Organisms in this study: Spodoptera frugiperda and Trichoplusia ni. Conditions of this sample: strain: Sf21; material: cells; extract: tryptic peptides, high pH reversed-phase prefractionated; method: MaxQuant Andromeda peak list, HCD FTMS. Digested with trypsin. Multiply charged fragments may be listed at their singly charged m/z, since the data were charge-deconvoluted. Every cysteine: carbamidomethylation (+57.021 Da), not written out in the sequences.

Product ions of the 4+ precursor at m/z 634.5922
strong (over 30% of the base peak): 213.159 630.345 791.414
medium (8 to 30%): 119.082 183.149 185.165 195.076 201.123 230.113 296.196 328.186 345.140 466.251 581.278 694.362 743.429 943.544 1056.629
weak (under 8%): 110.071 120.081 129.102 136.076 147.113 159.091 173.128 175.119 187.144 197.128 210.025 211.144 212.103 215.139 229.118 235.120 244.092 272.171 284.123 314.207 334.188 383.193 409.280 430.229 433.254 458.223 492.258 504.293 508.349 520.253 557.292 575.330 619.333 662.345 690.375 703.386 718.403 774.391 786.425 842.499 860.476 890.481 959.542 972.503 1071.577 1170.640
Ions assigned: 110.071 [H immonium]; 159.091 [W immonium]; 173.128 [internal-TV-CO]; 175.119 [y1]; 183.149 [internal-PI-CO]; 185.165 [internal-IV-CO]; 197.128 [internal-VP]; 201.123 [internal-TV]; 211.144 [internal-PI]; 212.103 [b2-H2O]; 213.159 [internal-IV]; 229.118 [internal-DI]; 230.113 [b2]; 235.120 [internal-PH]; 244.092 [internal-QD]; 272.171 [y2]; 328.186 [internal-DIV]; 334.188 [internal-PHV]; 345.140 [b3]; 383.193 [internal-PIDG]; 430.229 [a4]; 433.254 [internal-PHVV]; 458.223 [b4]; 466.251 [y4]; 504.293 [internal-PHVVA]; 520.253 [internal-PIDGH]; 557.292 [b5]; 575.330 [internal-PHVVAA]; 581.278 [y5]; 694.362 [y6]; 774.391 [y7-NH3]; 791.414 [y7]; 890.481 [y8]
Candidates, best first: {"TQDIVVWPHVVAAQTVPIDGHPR": 0.99}
PTMs: none | Calculated mass: 2534.3394 Da | Mass error: +0.1 ppm | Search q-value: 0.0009 | Residues the ladder does not order: T1-Q2, V6-T15, G20-H21